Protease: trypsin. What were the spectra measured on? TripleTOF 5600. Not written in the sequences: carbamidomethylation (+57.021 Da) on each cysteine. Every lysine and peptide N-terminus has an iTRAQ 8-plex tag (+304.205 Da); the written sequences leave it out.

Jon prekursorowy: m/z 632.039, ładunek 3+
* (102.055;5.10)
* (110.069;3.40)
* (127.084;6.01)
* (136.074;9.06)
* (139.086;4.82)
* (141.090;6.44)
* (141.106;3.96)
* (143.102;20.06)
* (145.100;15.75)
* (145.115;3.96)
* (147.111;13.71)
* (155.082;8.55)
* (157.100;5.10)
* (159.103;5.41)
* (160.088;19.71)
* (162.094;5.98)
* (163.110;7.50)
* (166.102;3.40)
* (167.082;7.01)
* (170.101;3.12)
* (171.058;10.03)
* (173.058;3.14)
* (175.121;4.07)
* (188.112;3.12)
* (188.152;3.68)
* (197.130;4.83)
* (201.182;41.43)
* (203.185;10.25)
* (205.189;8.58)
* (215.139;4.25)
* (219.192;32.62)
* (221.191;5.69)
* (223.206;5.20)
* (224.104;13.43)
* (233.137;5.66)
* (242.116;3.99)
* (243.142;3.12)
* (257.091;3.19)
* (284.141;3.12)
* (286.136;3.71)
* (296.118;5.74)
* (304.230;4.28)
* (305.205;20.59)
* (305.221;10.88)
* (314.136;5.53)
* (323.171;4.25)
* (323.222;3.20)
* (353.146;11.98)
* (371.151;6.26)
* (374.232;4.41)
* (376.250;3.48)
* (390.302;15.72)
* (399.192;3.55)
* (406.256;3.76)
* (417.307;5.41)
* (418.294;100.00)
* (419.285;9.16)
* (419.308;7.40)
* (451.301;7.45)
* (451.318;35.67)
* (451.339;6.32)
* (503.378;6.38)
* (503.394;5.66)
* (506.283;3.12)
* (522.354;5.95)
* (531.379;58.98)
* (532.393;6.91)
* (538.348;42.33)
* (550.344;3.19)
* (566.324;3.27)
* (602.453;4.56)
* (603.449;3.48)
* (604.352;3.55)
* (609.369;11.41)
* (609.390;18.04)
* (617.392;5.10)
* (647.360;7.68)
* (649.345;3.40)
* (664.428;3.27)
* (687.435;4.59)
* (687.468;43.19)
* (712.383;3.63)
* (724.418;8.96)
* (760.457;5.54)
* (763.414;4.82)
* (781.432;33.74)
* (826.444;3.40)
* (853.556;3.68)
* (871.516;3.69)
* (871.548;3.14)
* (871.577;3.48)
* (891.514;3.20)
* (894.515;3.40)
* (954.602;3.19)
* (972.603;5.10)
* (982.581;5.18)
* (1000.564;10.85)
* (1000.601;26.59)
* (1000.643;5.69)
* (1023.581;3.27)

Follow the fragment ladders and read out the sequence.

For the precursor at m/z 632.039 in charge state 3+, the neutral mass is 1893.095 Da.

Start at 19.018 (water plus a proton) and follow the y series from the C-terminus:
y1 451.318: +432.300 = K(+304.21)
y2 538.348: +87.030 = S
y3 609.390: +71.042 = A
y4 724.418: +115.028 = D
y5 781.432: +57.014 = G
y6 894.515: +113.083 = L/I
Gap between the last y ion and the whole peptide (MH+): 999.59 = a gap (residues unknown)

The b series is read from the N-terminus and starts from a proton (1.007):
b1 418.294: +417.287 = L/I with the terminal +304.21
b2 531.379: +113.085 = L/I
b 687.468: +156.089 = possibly R, or G + V (order not shown)
b 871.548: +184.080 = possibly P + S (order not shown)
b 1000.601: +129.053 = E

These singly charged ions give only part of the sequence: LL{156.089}{184.080}ELGDASK. Each L may be isoleucine.

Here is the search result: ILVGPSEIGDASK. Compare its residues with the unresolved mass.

The gap of 156.089 is VG, calculated 156.090.
The gap of 184.080 is PS, calculated 184.085.
Calculated mass 1893.103 Da; observed 1893.095 Da.

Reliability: 99%
Peak labels: {"y(1)+": 451.32, "y(2)+": 538.35, "y(3)+": 609.39, "y(4)+": 724.42, "y(5)+": 781.43, "y(6)+": 894.52, "y(7)+": 1023.58, "b(1)+": 418.29, "b(2)+": 531.38, "b(4)+": 687.47, "b(6)+": 871.55, "b(7)+": 1000.60, "y(5)-H2O+": 763.41, "b(6)-H2O+": 853.56, "b(7)-H2O+": 982.58, "a(1)+": 390.30, "a(2)+": 503.38, "a(3)+": 602.45, "a(7)+": 972.60, "int. GP": 155.08, "int. PSE": 314.14, "imm(E)": 102.06}